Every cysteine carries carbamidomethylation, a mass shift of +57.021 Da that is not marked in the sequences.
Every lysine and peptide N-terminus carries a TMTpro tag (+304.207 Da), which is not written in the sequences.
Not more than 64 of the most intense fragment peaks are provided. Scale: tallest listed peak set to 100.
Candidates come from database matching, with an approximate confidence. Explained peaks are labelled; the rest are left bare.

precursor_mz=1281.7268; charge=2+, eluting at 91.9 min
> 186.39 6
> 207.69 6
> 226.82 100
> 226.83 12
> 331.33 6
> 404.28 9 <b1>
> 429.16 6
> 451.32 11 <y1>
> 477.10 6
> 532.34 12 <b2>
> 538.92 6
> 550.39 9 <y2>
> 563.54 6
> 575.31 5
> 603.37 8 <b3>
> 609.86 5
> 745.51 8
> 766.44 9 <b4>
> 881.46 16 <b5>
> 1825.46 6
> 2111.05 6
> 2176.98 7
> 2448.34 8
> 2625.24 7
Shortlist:
* VQAYDGPIYIADAALFVK - 0.90
Mods: only the fixed ones; Intensity explained: 27%; Bond coverage: 7 of 17; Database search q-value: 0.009; Order not shown by the fragments: G6-F16

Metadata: Proteolysis: trypsin. Acquired on Orbitrap Fusion Lumos.